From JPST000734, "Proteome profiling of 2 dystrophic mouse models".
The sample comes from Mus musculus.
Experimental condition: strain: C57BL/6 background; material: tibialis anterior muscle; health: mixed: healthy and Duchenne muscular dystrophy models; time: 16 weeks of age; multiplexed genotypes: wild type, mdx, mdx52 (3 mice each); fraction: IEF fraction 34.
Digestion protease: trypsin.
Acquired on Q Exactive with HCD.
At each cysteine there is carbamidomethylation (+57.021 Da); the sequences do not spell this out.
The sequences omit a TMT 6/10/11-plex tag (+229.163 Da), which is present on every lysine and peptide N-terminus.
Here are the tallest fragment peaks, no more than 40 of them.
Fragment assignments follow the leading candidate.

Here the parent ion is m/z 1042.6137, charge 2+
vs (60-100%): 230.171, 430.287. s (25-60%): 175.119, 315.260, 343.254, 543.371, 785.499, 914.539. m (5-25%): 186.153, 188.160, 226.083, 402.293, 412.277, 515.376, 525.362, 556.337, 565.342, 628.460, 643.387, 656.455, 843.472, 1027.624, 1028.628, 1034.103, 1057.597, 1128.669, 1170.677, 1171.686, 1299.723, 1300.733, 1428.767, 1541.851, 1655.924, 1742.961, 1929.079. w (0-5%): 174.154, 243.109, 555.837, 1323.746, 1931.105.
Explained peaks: [(175.119, "y1"), (643.387, "y5"), (843.472, "y7"), (1057.597, "y9"), (1170.677, "y10"), (1299.723, "y11"), (1428.767, "y12"), (1541.851, "y13"), (343.254, "b1"), (430.287, "b2"), (543.371, "b3"), (656.455, "b4"), (785.499, "b5"), (914.539, "b6"), (1027.624, "b7"), (1128.669, "b8"), (412.277, "b2-H2O"), (525.362, "b3-H2O"), (315.260, "a1"), (402.293, "a2"), (515.376, "a3"), (628.460, "a4"), (1034.103, "precursor-NH3(2+)"), (243.109, "int. NQ"), (230.171, "cleaved tag"), (1028.628, "b7+i"), (1171.686, "y10+i"), (1300.733, "y11+i")]
Proposed sequence: LSLLEELTLAENQLLR (prob. 99%)
PTMs: only the fixed ones; Chemical formula: C90[13C]4H163N22[15N]O29; Theoretical neutral mass: 2083.2092 Da; Precursor mass error: +1.8 ppm; Source protein: Mimecan (Ogn, Q62000); Protein positions: 166-181; Protein's organism: Mus musculus; Stretches of unproven order: A10-E11, N12-L15